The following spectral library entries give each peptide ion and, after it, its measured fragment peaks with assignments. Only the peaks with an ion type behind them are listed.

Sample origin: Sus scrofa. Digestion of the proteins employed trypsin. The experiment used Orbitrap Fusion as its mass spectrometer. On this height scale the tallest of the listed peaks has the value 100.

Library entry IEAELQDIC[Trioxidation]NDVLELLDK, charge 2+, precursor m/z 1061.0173
730.435[100] = y6, 488.307[65] = y4
617.350[59] = y5, 375.223[43] = y3
944.530[40] = y8, 243.133[36] = b2
1058.575[33] = y9, 262.139[32] = y2
443.213[32] = b4, 314.170[29] = b3
799.385[24] = b7, 1209.569[23] = y10
829.503[22] = y7, 912.469[22] = b8
684.357[15] = b6, 556.298[14] = b5
215.138[12] = a2, 330.129[11] = int EAE
425.204[8] = b4-H2O, 528.303[8] = a5
415.218[7] = a4, 357.175[7] = int LQD
781.376[7] = b7-H2O, 201.086[7] = int EA
356.218[6] = int LEL, 480.141[5] = int C[Trioxidation]NDV
1192.545[5] = y10-NH3, 895.443[5] = b8-NH3
442.231[5] = int AELQ, 894.458[5] = b8-H2O
242.149[4] = int LQ, 312.118[4] = int EAE-H2O
342.202[4] = int VLE, 653.309[4] = y11-NH3²⁺
486.216[4] = int ELQD, 1191.553[3] = y10-H2O
470.258[3] = int LQDI
Certainty: very likely

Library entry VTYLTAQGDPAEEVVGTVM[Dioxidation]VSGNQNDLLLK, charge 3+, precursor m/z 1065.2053
1101.604[100] = y10, 1363.705[88] = y12
1014.572[74] = y9, 1200.670[37] = y11
1620.844[35] = y15, 949.474[34] = b9
1375.665[28] = b13, 1462.777[24] = y13
373.284[23] = y3, 777.424[22] = b7
346.181[19] = b3-H2O, 715.446[17] = y6
631.357[17] = b6-H2O, 260.200[17] = y2
1603.824[16] = y15-NH3, 649.365[16] = b6
477.281[16] = b4, 560.312[16] = b5-H2O
1246.614[15] = b12, 427.188[15] = int PAEE
263.109[13] = int VM[Dioxidation], 578.329[13] = b5
1719.940[13] = y16, 421.180[13] = int GTVM[Dioxidation]
843.505[11] = y7, 1357.650[11] = b13-H2O
1602.813[11] = y15-H2O, 364.192[11] = b3
625.332[11] = int PAEEVV, 759.412[11] = b7-H2O
601.400[10] = y5, 1563.804[10] = y14
957.546[10] = y8, 1474.718[10] = b14
1117.554[10] = b11, 1456.721[9] = b14-H2O
1084.570[9] = y10-NH3, 1573.801[8] = b15
486.370[8] = y4
Certainty: very likely